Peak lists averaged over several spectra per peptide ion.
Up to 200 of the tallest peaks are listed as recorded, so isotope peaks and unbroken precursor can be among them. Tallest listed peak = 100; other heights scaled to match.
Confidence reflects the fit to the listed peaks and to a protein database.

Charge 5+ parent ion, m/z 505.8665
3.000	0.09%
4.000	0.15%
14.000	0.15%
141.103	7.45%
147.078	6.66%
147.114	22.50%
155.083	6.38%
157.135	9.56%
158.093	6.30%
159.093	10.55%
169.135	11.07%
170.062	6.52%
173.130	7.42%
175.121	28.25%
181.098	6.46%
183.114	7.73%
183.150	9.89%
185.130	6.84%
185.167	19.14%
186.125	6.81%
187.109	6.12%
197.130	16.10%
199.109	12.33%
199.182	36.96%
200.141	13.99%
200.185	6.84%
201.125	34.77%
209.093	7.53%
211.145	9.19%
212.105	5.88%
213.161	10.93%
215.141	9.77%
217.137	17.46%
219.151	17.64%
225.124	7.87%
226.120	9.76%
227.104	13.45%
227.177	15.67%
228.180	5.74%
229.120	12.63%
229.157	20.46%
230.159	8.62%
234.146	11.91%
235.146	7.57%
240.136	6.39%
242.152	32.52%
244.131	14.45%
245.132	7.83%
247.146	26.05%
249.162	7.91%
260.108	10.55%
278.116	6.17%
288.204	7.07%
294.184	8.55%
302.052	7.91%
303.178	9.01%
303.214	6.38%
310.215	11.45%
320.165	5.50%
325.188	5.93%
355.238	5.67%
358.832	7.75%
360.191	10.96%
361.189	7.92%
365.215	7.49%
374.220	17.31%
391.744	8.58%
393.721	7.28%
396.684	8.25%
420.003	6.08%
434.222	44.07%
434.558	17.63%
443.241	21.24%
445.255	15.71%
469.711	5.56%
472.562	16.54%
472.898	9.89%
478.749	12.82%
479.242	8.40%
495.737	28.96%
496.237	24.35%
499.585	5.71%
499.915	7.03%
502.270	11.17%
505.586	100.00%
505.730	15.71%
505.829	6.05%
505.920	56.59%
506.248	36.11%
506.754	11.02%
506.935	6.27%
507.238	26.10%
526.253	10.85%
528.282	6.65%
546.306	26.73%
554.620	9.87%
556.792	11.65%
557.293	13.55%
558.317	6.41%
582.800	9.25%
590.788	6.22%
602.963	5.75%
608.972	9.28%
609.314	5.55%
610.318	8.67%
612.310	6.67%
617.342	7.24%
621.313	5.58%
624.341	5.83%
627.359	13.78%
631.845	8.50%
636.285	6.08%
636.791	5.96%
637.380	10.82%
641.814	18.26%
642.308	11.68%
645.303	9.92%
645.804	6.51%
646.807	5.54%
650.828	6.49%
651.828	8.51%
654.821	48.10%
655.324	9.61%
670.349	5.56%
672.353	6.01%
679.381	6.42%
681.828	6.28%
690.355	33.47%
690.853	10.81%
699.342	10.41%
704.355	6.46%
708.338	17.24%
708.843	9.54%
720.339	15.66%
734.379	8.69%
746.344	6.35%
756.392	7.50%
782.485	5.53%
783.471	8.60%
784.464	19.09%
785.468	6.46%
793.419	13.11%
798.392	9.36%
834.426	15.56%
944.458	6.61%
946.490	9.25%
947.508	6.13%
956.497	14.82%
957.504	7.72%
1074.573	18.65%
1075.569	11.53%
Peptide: IQLYVARDDLPEGVYNEQFKK, 0.90
Modifications: none
Chemical formula: C115H177N29O35
Matched intensity: 12%
Taxon: Escherichia coli
Interpreted peaks: 147.114 y1, 225.124 b2-NH3, 242.152 b2, 355.238 b3, 478.749 y7++, 479.242 y7++ iso1, 502.270 p-H2O^5, 528.282 y8++, 556.792 y9++, 557.293 y9++ iso1, 612.310 y10-H2O++, 621.313 y10++, 679.381 y5, 793.419 y6, 946.490 y16-NH3++, 956.497 y7, 957.504 y7 iso1, 1074.573 b9, 1075.569 b9 iso1

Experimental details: The sample originates from Escherichia coli. Which fragmentation method? HCD.